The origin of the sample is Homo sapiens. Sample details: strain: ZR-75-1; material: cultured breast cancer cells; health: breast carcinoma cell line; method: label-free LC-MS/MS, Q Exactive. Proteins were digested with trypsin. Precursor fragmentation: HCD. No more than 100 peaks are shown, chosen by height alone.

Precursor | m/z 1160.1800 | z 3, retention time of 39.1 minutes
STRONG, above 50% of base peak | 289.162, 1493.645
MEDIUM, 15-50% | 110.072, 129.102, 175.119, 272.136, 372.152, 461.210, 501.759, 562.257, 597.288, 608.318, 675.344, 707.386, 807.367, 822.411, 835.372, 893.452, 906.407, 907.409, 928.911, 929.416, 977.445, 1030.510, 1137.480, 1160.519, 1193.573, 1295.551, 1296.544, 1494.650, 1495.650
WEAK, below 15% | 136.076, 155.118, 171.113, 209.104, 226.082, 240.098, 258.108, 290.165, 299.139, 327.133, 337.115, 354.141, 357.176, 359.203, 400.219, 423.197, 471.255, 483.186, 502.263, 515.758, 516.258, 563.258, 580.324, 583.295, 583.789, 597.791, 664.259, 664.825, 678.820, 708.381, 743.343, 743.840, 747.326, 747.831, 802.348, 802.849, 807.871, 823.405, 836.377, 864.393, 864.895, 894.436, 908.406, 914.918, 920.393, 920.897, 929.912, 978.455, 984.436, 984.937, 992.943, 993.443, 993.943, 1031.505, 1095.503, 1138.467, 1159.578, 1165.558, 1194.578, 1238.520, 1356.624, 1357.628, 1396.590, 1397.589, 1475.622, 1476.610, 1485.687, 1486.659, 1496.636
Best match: KAAEAHVDAHYYEQNEQPTGTC(+57.02)AAC(+57.02)ITGDNR as its M+1 isotope
Reliability: 90%
Other contenders: n/a
Bonds covered: 26 of 30; Precursor neutral mass: 3477.518 Da (M+1 peak)
Identified fragments: 289.162 is y2, 1493.645 is y14, 1494.650 is y14 M+1, 110.072 is imm. H, 562.257 is y5, 906.407 is y8, 835.372 is y7, 977.445 is y9, 1137.480 is y10, 1295.551 is y12, 461.210 is y4, 822.411 is b8, 1495.650 is y14 M+2, 1030.510 is b10, 929.416 is b16 2+ M+1, 928.911 is b16 2+, 175.119 is y1, 1193.573 is b11, 372.152 is int. EQN, 597.288 is b11 2+, 675.344 is y6, 893.452 is b9, 807.367 is b14 2+, 272.136 is y2-NH3, 608.318 is b6, 907.409 is y8 M+1, 707.386 is b7, 1296.544 is y12 M+1, 992.943 is b17 2+, 515.758 is b10 2+, 136.076 is imm. Y, 993.443 is b17 2+ M+1, 743.343 is b13 2+, 864.393 is b15 2+, 354.141 is int. EQN-H2O, 743.840 is b13 2+ M+1, 807.871 is b14 2+ M+1, 747.326 is y14 2+, 836.377 is y7 M+1, 209.104 is int. AH, 597.791 is b11 2+ M+1, 1356.624 is b12, 1396.590 is y13, 1194.578 is b11 M+1, 1238.520 is y11, 864.895 is b15 2+ M+1, 516.258 is b10 2+ M+1, 978.455 is y9 M+1, 993.943 is b17 2+ M+2, 1397.589 is y13 M+1, 290.165 is y2 M+1, 747.831 is y14 2+ M+1, 1485.687 is b13, 580.324 is a6, 240.098 is int. EQ-H2O, 563.258 is y5 M+1, 984.937 is b17-NH3 2+ M+1, 299.139 is int. YY-CO, 802.348 is y15-H2O 2+, 802.849 is y15-H2O 2+ M+1, 1031.505 is b10 M+1, 1357.628 is b12 M+1, 471.255 is b5, 678.820 is b12 2+, 920.897 is b16-NH3 2+ M+1, 1475.622 is y14-H2O, 423.197 is int. AHVD, 258.108 is int. EQ, 920.393 is b16-NH3 2+, 929.912 is b16 2+ M+2, 400.219 is b4, 357.176 is int. PTGT, 327.133 is int. YY, 984.436 is b17-NH3 2+, 908.406 is y8 M+2